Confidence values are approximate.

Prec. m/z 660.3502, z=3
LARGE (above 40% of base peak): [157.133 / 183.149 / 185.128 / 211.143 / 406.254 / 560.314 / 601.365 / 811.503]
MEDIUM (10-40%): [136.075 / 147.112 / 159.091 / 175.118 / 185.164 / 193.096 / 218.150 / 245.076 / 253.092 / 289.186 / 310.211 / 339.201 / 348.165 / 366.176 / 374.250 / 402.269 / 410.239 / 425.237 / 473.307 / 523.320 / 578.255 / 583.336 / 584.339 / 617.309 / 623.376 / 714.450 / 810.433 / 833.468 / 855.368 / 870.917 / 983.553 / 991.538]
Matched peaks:
147.112	y1
218.150	y2
289.186	y3
402.269	y4
473.307	y5
601.365	y6
714.450	y7
811.503	y8
406.254	y8²⁺
983.553	y10
185.128	b2
623.376	b6
584.339	y6-NH3
157.133	a2
183.149	int PL-CO
211.143	int PL
245.076	int DE
310.211	int PLV
339.201	int PLQ
410.239	int PLQA
425.237	int PLVD
523.320	int PLQAI
Call: ALEPLVDEEGDPLQAIAAK (prob. 99%)
Modifications: none | Mass error: +1.5 ppm | Share of listed intensity explained: 65% | Bond coverage: 11 of 18 | Order not shown by the fragments: A1-L2, E3-V6, D7-E9, G10-D11

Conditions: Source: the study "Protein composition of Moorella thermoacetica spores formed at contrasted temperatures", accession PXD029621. The sample under study is from Moorella thermoacetica ATCC 39073. Experimental condition: strain: ATCC 39073; material: spores; treatment: sporulation at 55 °C; medium: meat liver agar; extract: total spore protein extract. Proteins were subjected to digestion with trypsin. Note that the data were acquired on Exactive Plus with HCD fragmentation.